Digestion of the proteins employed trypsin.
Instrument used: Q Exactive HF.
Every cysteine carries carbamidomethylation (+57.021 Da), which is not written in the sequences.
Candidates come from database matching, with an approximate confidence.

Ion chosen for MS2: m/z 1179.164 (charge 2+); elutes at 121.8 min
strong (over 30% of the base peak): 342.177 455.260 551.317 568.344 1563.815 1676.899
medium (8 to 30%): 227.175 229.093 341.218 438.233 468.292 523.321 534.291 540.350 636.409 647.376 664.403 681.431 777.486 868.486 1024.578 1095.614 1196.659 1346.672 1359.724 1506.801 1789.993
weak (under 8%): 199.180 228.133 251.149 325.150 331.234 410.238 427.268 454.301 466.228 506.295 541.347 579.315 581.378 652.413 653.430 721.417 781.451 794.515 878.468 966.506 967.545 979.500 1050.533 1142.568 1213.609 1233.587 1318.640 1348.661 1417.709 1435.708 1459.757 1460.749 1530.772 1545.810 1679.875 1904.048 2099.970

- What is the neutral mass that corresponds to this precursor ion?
  The expression (m/z − 1.00728) × 2 evaluates to 2356.313 Da.

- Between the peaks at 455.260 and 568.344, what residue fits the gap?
  The step is 113.084; leucine or isoleucine (L/I) has residue mass 113.084 and matches it.

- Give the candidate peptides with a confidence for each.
  LINNLLIGFYTAGVSEALHLAK, very high

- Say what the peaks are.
  199.180 (a2); 227.175 (b2); 228.133 (int IN); 229.093 (int NN); 251.149 (int LH); 331.234 (y3); 341.218 (b3); 342.177 (int INN); 427.268 (a4); 438.233 (b4-NH3); 454.301 (int NLLI); 455.260 (b4); 468.292 (y4); 540.350 (a5); 551.317 (b5-NH3); 568.344 (b5); 581.378 (y5); 652.413 (y6); 653.430 (a6); 664.403 (b6-NH3); 681.431 (b6); 777.486 (b7-NH3); 781.451 (y7); 794.515 (b7); 868.486 (y8); 1024.578 (y10); 1095.614 (y11); 1196.659 (y12); 1359.724 (y13); 1506.801 (y14); 1545.810 (y15-H2O); 1563.815 (y15); 1676.899 (y16); 1789.993 (y17)

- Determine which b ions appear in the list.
  b2, b3, b4, b5, b6 and b7.

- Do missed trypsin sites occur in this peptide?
  No missed cleavages.

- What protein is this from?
  3-hydroxyisobutyrate dehydrogenase (BATR1942_02815, A0ABM5LUM6), residues 173 to 194.